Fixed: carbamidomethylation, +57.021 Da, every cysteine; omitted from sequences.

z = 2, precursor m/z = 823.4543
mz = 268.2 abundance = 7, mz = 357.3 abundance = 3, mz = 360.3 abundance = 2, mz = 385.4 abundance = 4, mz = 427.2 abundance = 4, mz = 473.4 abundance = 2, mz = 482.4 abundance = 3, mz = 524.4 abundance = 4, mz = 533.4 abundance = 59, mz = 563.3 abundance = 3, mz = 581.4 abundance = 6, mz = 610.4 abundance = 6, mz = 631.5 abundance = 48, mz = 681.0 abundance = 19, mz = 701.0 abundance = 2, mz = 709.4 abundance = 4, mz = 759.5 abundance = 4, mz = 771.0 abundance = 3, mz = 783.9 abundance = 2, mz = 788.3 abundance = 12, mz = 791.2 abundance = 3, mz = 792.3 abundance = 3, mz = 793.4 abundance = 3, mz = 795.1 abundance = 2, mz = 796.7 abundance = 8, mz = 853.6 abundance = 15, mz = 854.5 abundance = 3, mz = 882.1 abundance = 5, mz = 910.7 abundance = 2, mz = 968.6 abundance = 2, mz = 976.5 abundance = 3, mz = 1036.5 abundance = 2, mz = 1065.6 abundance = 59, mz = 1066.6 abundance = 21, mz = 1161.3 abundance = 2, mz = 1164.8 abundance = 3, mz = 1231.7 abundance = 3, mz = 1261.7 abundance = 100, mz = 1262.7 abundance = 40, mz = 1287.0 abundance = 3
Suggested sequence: ATIVPVPDGSVHIGQR
Probability correct: 99%
Modified residues: none; Calculated monoisotopic mass: 1644.8948 Da; Share of listed intensity explained: 91%; Bond coverage: 12 of 15; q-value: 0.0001
Peaks accounted for:
mz = 268.2 abundance = 7 label = b3-H2O, mz = 357.3 abundance = 3 label = a4, mz = 360.3 abundance = 2 label = y3, mz = 385.4 abundance = 4 label = b4, mz = 427.2 abundance = 4 label = y8^2+, mz = 473.4 abundance = 2 label = y4, mz = 482.4 abundance = 3 label = b5, mz = 524.4 abundance = 4 label = ?, mz = 533.4 abundance = 59 label = y10^2+, mz = 563.3 abundance = 3 label = b6-H2O, mz = 581.4 abundance = 6 label = b6, mz = 610.4 abundance = 6 label = y5, mz = 631.5 abundance = 48 label = y12^2+, mz = 681.0 abundance = 19 label = y13^2+, mz = 701.0 abundance = 2 label = ?, mz = 709.4 abundance = 4 label = y6, mz = 759.5 abundance = 4 label = ?, mz = 771.0 abundance = 3 label = ?, mz = 783.9 abundance = 2 label = ?, mz = 788.3 abundance = 12 label = y15^2+, mz = 791.2 abundance = 3 label = ?, mz = 792.3 abundance = 3 label = ?, mz = 793.4 abundance = 3 label = b8, mz = 795.1 abundance = 2 label = ?, mz = 796.7 abundance = 8 label = y7, mz = 853.6 abundance = 15 label = y8, mz = 854.5 abundance = 3 label = y8 13C, mz = 882.1 abundance = 5 label = ?, mz = 910.7 abundance = 2 label = ?, mz = 968.6 abundance = 2 label = y9, mz = 976.5 abundance = 3 label = ?, mz = 1036.5 abundance = 2 label = b11, mz = 1065.6 abundance = 59 label = y10, mz = 1066.6 abundance = 21 label = y10 13C, mz = 1161.3 abundance = 2 label = ?, mz = 1164.8 abundance = 3 label = y11, mz = 1231.7 abundance = 3 label = ?, mz = 1261.7 abundance = 100 label = y12, mz = 1262.7 abundance = 40 label = y12 13C, mz = 1287.0 abundance = 3 label = ?

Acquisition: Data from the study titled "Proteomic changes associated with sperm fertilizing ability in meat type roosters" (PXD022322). Sample from Gallus gallus. Experimental condition: material: spermatozoa. Enzymatic digestion was performed using trypsin. Run on LTQ Orbitrap Velos. Fragments were measured at unit resolution, so match them within 0.5 m/z.